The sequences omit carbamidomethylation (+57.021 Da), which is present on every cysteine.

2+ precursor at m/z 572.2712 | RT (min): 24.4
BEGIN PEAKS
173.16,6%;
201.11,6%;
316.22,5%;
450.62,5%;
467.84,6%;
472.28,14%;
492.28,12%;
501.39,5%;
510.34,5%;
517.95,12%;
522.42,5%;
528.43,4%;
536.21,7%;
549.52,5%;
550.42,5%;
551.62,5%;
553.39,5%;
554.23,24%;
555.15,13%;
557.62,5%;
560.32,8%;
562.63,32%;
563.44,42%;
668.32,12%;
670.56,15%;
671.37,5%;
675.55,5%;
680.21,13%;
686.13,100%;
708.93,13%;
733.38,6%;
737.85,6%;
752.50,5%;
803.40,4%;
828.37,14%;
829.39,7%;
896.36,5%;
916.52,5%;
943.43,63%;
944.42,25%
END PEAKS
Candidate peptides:
1. SLDCTGYVTK	very high, 99%
Modified residues: only the fixed ones | Elemental formula: C48H78N12O18S | Calculated monoisotopic mass: 1142.5278 Da | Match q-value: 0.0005 | From protein: 3-oxoacyl-[acyl-carrier-protein] synthase (CHLRE_07g335300v5, A8JCK1) | Residues: 97-106 | Measured neutral mass: 1142.528 Da
Peak annotations: 510.34 y4; 668.32 y6; 828.37 y7; 943.43 y8; 472.28 y8++; 201.11 b2; 316.22 b3; 896.36 b8; 492.28 y4-H2O; 173.16 a2; 563.44 precursor-H2O++; 829.39 y7 isotope; 944.42 y8 isotope

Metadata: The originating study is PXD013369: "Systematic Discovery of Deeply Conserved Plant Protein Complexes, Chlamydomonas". Sample organism: Chlamydomonas reinhardtii. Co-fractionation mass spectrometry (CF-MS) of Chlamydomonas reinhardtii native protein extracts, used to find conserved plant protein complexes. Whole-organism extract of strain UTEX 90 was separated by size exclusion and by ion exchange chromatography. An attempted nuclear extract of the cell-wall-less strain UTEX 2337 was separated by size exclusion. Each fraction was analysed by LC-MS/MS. Sample conditions: run type: fraction series; material: whole cells; fraction: 50. The digesting enzyme was trypsin. Fragmentation was done with CID. Expect fragment mass errors of up to 0.5 m/z.